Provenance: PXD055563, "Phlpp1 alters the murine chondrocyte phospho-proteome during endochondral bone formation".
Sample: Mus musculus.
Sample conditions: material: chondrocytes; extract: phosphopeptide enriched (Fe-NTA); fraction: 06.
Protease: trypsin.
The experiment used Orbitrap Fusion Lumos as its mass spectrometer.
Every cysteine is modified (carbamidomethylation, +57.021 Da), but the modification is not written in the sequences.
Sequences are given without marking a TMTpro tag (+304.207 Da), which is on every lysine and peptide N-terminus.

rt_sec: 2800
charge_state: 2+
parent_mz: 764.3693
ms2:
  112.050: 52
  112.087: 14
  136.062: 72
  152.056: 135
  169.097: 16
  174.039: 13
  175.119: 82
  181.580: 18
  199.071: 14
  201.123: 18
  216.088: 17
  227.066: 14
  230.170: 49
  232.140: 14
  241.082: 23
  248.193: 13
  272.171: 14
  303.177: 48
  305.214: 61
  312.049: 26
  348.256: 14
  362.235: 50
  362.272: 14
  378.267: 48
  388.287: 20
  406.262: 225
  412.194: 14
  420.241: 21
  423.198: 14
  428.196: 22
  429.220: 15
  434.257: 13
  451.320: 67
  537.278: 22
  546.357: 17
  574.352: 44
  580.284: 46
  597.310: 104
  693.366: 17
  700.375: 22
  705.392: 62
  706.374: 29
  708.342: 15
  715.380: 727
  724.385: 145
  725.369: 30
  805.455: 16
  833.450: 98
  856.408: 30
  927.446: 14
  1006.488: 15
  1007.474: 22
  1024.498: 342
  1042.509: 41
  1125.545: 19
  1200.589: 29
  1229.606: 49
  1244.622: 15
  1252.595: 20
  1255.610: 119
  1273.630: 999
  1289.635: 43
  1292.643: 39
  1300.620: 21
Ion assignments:
y1 +R: 175.119
y2 +G: 232.140
y3 +A: 303.177
b1 +T: 406.262
b3 +PA: 574.352
b4 +M: 705.392
b5 +Q: 833.450
y5-H3PO4: 429.220
y7-H3PO4: 597.310
y8-H3PO4: 725.369
y9-H3PO4: 856.408
y10-H3PO4: 927.446
y11-H3PO4: 1024.498
a1: 378.267
a3: 546.357
a5: 805.455
precursor-H3PO4²⁺: 715.380
int. PA: 169.097
int. PAMQ: 428.196
immonium R-NH3: 112.087
whole tag: 305.214
Sequence: TPAMQPAGS(ph)AGR, near certain
PTMs: phosphorylation on S9
Molecular formula: C54[13C]7H104N17[15N]2O22PS
Calculated mass: 1526.7237 Da
Precursor error: +0.2 ppm
Share of listed intensity explained: 45%
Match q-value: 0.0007
Order not shown by the fragments: P2-A3, P6-S9